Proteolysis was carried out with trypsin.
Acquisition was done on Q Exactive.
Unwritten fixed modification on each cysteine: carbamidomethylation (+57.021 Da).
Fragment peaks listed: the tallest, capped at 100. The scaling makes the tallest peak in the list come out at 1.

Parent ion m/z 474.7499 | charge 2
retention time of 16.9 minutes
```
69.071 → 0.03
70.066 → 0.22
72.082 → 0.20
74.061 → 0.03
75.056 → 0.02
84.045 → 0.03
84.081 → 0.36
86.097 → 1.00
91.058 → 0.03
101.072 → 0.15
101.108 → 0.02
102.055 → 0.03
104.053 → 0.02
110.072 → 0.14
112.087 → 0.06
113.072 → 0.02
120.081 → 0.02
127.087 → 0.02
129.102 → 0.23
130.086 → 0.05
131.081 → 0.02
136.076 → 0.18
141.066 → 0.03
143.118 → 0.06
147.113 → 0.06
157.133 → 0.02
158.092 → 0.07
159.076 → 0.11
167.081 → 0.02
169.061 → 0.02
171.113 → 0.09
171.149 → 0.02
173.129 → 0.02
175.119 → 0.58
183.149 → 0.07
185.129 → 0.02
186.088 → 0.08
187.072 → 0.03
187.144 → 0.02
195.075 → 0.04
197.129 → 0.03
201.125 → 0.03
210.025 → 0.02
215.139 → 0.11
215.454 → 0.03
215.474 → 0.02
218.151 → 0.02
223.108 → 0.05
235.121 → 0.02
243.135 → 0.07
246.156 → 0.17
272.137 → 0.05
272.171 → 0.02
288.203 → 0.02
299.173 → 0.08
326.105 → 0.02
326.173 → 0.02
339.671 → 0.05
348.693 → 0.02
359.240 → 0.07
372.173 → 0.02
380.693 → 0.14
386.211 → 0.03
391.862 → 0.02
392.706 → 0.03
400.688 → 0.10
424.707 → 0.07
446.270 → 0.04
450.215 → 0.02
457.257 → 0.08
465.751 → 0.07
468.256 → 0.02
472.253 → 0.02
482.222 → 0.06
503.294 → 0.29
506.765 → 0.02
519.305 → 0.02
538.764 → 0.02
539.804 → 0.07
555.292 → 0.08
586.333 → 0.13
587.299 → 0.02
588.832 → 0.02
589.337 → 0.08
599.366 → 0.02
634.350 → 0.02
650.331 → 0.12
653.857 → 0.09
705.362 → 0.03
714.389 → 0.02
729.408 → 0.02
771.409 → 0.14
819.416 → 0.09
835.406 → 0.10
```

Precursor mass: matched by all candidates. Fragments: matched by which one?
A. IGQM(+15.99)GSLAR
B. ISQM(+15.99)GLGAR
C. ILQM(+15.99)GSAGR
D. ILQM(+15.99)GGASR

Final answer: A, IGQM(+15.99)GSLAR. b and y ion matches: 9 for A, 4 for B, 2 for C and 2 for D.

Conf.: 99%
Assigned peaks: 86.10 is immonium L/I | 175.12 is y1 | 503.29 is y5 | 246.16 is y2 | 101.07 is immonium Q | 380.69 is y7-H2O^2+ | 771.41 is y8-CH4SO | 586.33 is y6-CH4SO | 650.33 is y6 | 835.41 is y8 | 171.11 is b2 | 186.09 is int. GQ | 299.17 is b3 | 465.75 is precursor-H2O^2+ | 158.09 is y1-NH3 | 359.24 is y3 | 112.09 is immonium R-NH3 | 143.12 is a2 | 446.27 is y4 | 201.13 is int. SL | 84.05 is immonium Q-NH3 | 173.13 is int. SL-CO | 104.05 is immonium M | 185.13 is int. LA | 714.39 is y7-CH4SO | 157.13 is int. LA-CO